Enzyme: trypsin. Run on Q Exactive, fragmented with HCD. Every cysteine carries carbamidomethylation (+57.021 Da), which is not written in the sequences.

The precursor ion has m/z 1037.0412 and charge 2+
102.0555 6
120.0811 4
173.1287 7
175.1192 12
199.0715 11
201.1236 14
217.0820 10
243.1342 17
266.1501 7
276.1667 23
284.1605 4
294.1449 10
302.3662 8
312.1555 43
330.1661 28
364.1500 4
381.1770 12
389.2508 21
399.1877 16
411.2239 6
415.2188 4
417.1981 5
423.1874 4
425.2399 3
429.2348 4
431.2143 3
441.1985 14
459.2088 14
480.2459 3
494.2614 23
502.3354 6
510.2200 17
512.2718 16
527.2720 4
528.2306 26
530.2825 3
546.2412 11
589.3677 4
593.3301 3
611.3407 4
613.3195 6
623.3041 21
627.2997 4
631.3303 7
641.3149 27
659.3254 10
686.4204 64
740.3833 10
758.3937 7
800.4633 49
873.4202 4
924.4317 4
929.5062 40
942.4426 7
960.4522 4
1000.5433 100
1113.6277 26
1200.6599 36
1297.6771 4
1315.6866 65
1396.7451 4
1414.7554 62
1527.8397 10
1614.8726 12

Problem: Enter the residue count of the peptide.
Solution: Residue count: 19.

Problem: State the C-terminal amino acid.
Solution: Arginine, i.e. R.

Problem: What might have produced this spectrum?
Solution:
1. ESLESIVDSIAENPSLITR, 99%

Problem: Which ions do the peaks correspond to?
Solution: 1000.5433 y9, 1315.6866 y12, 686.4204 y6, 1414.7554 y13, 800.4633 y7, 312.1555 b3-H2O, 929.5062 y8, 1200.6599 y11, 330.1661 b3, 641.3149 b6-H2O, 1113.6277 y10, 528.2306 b5-H2O, 276.1667 y2, 389.2508 y3, 243.1342 int. LE, 459.2088 b4, 441.1985 b4-H2O, 201.1236 int. SL, 175.1192 y1, 1614.8726 y15, 199.0715 b2-H2O, 546.2412 b5, 659.3254 b6, 740.3833 b7-H2O, 1527.8397 y14, 217.0820 b2, 942.4426 b9-H2O, 758.3937 b7, 631.3303 a6, 173.1287 int. SL-CO, 502.3354 y4, 102.0555 a1, 417.1981 int. SLES, 415.2188 int. SIVD, 429.2348 int. ESIV, 960.4522 b9, 1297.6771 y12-H2O, 873.4202 b8, 589.3677 y5, 1396.7451 y13-H2O, 431.2143 a4